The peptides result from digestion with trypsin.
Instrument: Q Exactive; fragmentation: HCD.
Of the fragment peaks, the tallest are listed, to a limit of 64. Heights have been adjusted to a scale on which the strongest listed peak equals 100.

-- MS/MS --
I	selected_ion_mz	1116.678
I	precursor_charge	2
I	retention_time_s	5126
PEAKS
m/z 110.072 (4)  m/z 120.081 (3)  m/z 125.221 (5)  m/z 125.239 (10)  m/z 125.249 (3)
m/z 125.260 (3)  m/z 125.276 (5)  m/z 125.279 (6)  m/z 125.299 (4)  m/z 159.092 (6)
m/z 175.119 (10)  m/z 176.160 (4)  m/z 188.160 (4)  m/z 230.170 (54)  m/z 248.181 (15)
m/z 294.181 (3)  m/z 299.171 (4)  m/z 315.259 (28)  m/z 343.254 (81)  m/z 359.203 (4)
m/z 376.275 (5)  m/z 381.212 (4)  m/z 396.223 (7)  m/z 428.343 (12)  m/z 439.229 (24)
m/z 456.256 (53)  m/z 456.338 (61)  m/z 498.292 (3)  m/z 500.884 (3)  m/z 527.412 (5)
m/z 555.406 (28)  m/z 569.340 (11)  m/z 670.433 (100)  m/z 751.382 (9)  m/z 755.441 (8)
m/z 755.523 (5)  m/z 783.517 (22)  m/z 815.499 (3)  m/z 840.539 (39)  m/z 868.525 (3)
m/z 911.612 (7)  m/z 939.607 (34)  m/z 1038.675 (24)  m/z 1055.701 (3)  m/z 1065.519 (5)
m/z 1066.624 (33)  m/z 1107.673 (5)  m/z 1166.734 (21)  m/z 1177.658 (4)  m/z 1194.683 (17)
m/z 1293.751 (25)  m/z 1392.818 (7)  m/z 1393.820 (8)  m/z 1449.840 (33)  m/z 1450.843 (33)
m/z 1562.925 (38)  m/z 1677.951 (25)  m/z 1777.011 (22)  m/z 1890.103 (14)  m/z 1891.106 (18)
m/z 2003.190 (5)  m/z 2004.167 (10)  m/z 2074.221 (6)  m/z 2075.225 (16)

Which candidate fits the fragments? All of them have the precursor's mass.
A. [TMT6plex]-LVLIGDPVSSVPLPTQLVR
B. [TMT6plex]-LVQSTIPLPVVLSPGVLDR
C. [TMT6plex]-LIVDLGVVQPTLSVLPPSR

[TMT6plex]-LIVDLGVVQPTLSVLPPSR, choice C.

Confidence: 99%
Peak labels: 175.12 y1, 359.20 y3, 456.26 y4, 569.34 y5, 755.44 y7, 868.53 y8, 1066.62 y10, 1194.68 y11, 1293.75 y12, 1392.82 y13, 1449.84 y14, 1562.93 y15, 1677.95 y16, 1777.01 y17, 1890.10 y18, 343.25 b1, 456.34 b2, 555.41 b3, 670.43 b4, 783.52 b5, 840.54 b6, 939.61 b7, 1038.68 b8, 1166.73 b9, 439.23 y4-NH3, 1177.66 y11-NH3, 315.26 a1, 428.34 a2, 527.41 a3, 755.52 a5, 911.61 a7, 1107.67 p-H2O++, 498.29 int PTLSV, 230.17 intact tag, 1393.82 y13 M+1, 1450.84 y14 M+1, 1891.11 y18 M+1